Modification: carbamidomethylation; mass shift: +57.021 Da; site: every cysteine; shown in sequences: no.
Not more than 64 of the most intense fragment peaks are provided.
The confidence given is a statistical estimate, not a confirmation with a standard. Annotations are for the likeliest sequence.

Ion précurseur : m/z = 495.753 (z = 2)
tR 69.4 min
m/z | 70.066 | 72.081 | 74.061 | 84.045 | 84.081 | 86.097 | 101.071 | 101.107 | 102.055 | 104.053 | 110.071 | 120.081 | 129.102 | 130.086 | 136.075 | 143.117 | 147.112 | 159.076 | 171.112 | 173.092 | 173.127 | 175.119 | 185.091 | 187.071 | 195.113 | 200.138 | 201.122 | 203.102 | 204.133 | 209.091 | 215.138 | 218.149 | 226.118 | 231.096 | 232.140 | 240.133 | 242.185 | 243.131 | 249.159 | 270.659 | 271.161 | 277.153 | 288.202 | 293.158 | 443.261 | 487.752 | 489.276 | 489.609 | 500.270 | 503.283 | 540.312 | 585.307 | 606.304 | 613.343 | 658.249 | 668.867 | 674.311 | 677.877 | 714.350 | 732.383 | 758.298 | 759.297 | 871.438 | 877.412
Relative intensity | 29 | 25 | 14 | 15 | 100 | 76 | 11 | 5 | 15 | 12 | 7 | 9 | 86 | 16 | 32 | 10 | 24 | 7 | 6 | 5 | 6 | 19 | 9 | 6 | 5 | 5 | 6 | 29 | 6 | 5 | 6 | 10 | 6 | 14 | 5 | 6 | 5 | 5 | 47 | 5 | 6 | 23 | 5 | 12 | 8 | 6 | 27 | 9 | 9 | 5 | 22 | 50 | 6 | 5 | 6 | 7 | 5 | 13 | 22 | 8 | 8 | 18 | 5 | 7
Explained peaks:
70.07,immonium P
84.05,immonium E-H2O
86.10,immonium L/I
101.07,immonium Q
102.06,immonium E
136.08,immonium Y
175.12,y1+
232.14,y2+
249.16,a2+
277.15,b2+
293.16,y5++
585.31,y5+
714.35,y6+
877.41,y7+
Top candidate: LYEPQQGR
ID confidence: very likely
Modified residues: none; Formula: C43H67N13O14; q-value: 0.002; Order not shown by the fragments: P4-Q6

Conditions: The study examines how naturally resistant marine Synechococcus cyanobacteria resist infection by specialist and generalist cyanophages, and whether resistance acts outside the cell (blocking entry) or inside it (arrest during infection). Proteomics was run on cyanobacterial cultures infected with cyanophages, plus an uninfected culture. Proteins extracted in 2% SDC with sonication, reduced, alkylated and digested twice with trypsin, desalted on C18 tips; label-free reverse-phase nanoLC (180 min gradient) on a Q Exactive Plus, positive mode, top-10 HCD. Sample conditions: organism: Synechococcus; treatment: cyanophage infection. The digesting enzyme was trypsin. Ions fragmented via HCD.